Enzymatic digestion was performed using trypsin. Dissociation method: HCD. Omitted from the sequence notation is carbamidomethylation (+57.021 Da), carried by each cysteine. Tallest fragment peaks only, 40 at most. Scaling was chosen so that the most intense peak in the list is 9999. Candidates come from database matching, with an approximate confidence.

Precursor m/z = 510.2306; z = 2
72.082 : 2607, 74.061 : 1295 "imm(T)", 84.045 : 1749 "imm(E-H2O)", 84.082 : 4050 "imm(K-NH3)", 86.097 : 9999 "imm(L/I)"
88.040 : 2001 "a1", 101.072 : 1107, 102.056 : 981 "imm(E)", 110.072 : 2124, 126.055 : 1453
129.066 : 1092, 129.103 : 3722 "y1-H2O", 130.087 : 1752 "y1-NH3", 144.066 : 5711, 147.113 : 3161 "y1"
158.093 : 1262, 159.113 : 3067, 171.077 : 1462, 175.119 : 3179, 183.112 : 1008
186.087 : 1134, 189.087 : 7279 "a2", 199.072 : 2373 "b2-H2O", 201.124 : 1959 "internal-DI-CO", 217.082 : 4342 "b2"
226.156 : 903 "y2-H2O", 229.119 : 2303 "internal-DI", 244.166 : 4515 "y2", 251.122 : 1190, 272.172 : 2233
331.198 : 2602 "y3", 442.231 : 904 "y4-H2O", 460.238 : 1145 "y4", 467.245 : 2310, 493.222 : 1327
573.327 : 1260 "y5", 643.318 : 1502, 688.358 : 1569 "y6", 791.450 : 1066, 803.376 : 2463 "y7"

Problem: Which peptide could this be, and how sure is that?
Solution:
1) DTDDIESPK (confidence 99%)

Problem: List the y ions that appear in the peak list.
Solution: y1, y2, y3, y4, y5, y6 and y7.

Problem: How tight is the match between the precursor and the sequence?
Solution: Taking 510.2300 as the calculated m/z, the error equals +1.1 ppm.

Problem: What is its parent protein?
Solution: LIM and calponin homology domains-containing protein 1 (LIMCH1, Q9UPQ0), residues 163 to 171.